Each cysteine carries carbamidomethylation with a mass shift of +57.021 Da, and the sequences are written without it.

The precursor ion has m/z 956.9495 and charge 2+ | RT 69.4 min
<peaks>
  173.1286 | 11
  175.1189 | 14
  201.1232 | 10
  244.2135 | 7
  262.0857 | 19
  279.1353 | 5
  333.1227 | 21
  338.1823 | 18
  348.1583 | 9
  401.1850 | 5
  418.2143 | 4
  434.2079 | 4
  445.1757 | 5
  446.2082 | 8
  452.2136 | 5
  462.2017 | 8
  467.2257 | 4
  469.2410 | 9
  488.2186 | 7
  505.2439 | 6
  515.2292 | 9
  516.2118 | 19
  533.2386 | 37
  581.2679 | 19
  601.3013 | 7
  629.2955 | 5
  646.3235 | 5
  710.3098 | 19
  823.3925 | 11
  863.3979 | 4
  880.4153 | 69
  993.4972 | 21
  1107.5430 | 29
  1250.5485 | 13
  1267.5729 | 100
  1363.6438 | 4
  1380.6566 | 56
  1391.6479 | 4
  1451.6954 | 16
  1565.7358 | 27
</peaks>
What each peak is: 173.13 (a2) | 175.12 (y1) | 201.12 (b2) | 262.09 (internal M(+15.99)N) | 333.12 (internal M(+15.99)NA) | 338.18 (y2) | 348.16 (b3) | 434.21 (a4) | 445.18 (b4-NH3) | 446.21 (internal LM(+15.99)NA) | 462.20 (b4) | 467.23 (y3) | 469.24 (b5-CH4SO) | 505.24 (a5) | 515.23 (b5-H2O) | 516.21 (b5-NH3) | 533.24 (b5) | 581.27 (y4) | 629.30 (b6-NH3) | 646.32 (b6) | 710.31 (y5) | 823.39 (y6) | 880.42 (y7) | 993.50 (y8) | 1107.54 (y9) | 1250.55 (y10-NH3) | 1267.57 (y10) | 1380.66 (y11) | 1451.70 (y12) | 1565.74 (y13)
Peptide call: SLM(+15.99)NAICNLGLENEYR, very strong, 99%
Molecular formula: C79H129N23O28S2; Monoisotopic mass: 1911.8819 Da; Error: +1.3 ppm; Matched intensity: 92%; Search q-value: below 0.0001; Precursor neutral mass: 1911.884 Da; Stretches of unproven order: S1-L2

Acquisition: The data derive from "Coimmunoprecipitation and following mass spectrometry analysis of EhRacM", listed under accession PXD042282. Source organism: Entamoeba histolytica HM-1:IMSS. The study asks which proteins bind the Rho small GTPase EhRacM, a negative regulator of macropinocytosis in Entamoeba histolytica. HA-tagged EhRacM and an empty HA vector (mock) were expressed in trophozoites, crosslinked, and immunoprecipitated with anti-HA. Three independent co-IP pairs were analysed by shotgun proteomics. Experimental condition: strain: HM-1:IMSS; material: trophozoites; genotype: HA-EhRacM overexpression; treatment: DSP crosslinking; medium: BIS medium; extract: anti-HA co-immunoprecipitation eluate. Digestion enzyme: trypsin. Which instrument? Orbitrap Fusion Lumos.